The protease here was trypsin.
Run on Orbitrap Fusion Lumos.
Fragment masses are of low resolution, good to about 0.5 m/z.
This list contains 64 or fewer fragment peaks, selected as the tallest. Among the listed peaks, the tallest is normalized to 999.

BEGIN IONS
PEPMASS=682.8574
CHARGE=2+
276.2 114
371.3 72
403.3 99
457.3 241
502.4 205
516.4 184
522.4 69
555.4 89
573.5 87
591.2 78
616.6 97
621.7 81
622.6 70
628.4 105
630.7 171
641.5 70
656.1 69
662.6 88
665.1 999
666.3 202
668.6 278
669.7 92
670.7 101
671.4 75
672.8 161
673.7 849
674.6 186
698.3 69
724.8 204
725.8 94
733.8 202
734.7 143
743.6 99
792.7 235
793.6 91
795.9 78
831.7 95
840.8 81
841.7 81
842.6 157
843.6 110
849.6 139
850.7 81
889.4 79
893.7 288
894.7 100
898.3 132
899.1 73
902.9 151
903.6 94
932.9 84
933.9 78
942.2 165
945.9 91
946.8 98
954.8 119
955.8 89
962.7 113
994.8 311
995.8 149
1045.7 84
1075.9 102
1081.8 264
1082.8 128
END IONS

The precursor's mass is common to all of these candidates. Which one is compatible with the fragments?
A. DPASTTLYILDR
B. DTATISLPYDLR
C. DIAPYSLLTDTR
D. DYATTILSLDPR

Select A (DPASTTLYILDR).

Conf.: almost certain
Fragment assignments: 403.3 y3, 516.4 y4, 792.7 y6, 893.7 y7, 994.8 y8, 1081.8 y9, 371.3 b4, 573.5 b6, 849.6 b8, 962.7 b9, 1075.9 b10, 555.4 b6-H2O, 673.7 parent-H2O++, 793.6 y6 isotope, 850.7 b8 isotope, 894.7 y7 isotope, 995.8 y8 isotope, 1082.8 y9 isotope